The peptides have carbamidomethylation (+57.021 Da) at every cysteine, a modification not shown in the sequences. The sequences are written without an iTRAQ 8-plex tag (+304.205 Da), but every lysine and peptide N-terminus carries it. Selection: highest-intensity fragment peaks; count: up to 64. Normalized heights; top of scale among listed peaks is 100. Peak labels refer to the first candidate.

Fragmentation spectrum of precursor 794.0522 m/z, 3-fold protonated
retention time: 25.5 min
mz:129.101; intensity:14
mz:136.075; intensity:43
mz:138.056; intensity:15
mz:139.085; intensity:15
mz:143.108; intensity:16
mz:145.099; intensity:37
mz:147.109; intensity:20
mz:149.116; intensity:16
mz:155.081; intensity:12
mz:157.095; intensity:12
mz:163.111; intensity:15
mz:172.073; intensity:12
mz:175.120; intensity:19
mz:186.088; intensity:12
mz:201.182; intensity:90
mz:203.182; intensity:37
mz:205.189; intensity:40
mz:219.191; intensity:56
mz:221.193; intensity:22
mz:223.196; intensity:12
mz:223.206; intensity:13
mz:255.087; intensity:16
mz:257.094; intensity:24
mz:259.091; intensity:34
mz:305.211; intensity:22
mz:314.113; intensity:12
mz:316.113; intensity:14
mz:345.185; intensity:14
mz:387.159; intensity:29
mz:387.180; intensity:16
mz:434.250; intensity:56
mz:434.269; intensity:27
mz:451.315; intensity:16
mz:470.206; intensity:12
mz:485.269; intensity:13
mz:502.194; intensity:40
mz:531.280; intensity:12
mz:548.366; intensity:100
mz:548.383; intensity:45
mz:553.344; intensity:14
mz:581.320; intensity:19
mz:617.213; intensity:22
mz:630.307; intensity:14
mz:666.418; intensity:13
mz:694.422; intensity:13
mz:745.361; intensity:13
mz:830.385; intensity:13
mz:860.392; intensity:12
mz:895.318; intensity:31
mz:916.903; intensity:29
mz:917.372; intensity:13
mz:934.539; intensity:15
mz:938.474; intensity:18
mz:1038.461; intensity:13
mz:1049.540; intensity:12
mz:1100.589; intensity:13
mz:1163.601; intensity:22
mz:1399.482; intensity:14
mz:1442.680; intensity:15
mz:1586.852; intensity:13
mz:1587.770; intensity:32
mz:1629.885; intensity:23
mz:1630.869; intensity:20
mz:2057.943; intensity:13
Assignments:
| m/z | ion |
|---|---|
| 451.32 | y1+ +K |
| 548.37 | y2+ +P |
| 934.54 | y5+ +RDD |
| 1049.54 | y6+ +D |
| 1442.68 | y9+ +YDD |
| 434.25 | b1+ +E |
| 581.32 | b2+ +F |
| 938.47 | b5+ +LED |
| 916.90 | b12++ |
| 666.42 | a3+ |
| 387.16 | internal DDR |
| 136.08 | imm. Y |
| 305.21 | tag ion |
Putative IDs:
1. EFLEDYDDDRDDPK: almost certain
PTMs: only the fixed ones; Elemental formula: C89[13C]14H154N24[15N]2O38; Monoisotopic mass: 2379.1328 Da; Mass error: +0.8 ppm; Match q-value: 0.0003; Protein's organism: Felis catus; Observed mass: 2379.135 Da

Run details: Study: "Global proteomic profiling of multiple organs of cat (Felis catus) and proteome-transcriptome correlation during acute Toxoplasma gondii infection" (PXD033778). The specimen is from Felis catus. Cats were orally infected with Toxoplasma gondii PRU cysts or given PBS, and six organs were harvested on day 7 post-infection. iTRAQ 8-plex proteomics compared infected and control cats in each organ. Sample conditions: time: 7 days post-infection. Proteins were digested with trypsin. Data were collected on TripleTOF 5600.